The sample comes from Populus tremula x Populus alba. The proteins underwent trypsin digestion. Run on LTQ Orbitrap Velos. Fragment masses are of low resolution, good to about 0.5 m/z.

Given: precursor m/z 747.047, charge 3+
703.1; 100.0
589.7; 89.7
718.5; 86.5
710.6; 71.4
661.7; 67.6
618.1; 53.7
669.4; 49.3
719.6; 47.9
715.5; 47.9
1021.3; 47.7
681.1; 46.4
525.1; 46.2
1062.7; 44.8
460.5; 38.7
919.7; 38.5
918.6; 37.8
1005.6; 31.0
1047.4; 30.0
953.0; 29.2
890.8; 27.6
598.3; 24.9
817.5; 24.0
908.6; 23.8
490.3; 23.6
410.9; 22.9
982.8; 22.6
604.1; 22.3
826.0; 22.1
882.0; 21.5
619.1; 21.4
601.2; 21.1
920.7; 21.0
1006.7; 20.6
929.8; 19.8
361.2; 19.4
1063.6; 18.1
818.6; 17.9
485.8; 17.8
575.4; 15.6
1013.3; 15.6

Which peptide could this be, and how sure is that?
VVHYAHLVEEGSTVEEIAEK, 0.99

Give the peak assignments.
460.5: y_4, 718.5: y_6, 817.5: y_7, 918.6: y_8, 1005.6: y_9, 1062.7: y_10, 710.6: y_13(2+), 1021.3: y_18(2+), 681.1: y_18(3+), 410.9: b_7(2+), 919.7: b_8, 525.1: b_9(2+), 589.7: b_10(2+), 618.1: b_11(2+), 661.7: b_12(2+), 826.0: b_15(2+), 890.8: b_16(2+), 982.8: b_18(2+), 1047.4: b_19(2+), 703.1: b_13-H2O(2+), 719.6: y_6 isotope, 920.7: b_8 isotope, 1006.7: y_9 isotope, 1063.6: y_10 isotope